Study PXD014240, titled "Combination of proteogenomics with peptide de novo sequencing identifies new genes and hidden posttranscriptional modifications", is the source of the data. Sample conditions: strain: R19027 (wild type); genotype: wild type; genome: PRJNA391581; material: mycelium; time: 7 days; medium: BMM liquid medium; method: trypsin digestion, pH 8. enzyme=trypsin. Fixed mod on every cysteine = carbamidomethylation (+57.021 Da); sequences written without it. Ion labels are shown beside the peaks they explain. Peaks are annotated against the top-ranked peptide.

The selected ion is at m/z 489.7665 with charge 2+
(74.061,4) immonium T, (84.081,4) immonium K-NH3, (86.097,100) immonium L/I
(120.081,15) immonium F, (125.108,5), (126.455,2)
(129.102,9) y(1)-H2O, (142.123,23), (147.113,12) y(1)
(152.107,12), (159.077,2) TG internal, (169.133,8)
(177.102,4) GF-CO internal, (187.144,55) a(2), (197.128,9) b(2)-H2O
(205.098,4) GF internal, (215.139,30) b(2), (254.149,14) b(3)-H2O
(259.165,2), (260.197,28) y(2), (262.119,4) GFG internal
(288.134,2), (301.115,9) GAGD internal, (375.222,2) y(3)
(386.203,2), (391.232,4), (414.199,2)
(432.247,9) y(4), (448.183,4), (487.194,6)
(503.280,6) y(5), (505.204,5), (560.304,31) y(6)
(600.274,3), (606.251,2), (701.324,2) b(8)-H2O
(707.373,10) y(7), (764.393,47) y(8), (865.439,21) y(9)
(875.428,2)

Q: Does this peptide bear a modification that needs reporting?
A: None.

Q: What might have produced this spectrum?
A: LTGFGAGDIK
Posterior probability: 99%
Also possible: none

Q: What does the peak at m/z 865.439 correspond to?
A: m/z 865.439 corresponds to y(9), i.e. the last 9 residues (TGFGAGDIK), charge 1+.